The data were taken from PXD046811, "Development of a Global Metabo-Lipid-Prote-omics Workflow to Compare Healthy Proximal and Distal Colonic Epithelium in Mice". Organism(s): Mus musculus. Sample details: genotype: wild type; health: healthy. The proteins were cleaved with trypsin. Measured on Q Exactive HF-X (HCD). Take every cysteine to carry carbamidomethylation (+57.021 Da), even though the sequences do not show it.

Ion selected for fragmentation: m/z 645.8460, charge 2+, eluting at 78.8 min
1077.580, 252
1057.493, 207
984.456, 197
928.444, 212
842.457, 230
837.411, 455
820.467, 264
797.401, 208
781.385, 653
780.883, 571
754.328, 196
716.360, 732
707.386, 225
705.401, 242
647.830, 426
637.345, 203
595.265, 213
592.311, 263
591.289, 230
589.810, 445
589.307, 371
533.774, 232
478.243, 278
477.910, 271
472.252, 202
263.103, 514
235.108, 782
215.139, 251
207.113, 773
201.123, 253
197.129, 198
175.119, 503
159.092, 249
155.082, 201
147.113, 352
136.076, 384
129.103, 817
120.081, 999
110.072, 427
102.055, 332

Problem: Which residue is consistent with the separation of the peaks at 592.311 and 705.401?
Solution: They sit 113.090 apart, and that matches leucine or isoleucine (L/I) (residue mass 113.084).

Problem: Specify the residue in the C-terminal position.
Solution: Lysine, written K.

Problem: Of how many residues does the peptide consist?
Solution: Peptide length = 11 residues.

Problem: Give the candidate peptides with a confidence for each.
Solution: ISFTHIISNMK
Probability correct: 0.99

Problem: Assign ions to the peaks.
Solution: 120.081: Imm-F; 129.103: y1-H2O; 589.810: y10++ isotope; 110.072: Imm-H; 589.307: y10++; 147.113: y1; 592.311: y5; 201.123: b2; 705.401: y6; 842.457: y7; 472.252: y8++

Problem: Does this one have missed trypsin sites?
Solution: The peptide contains none.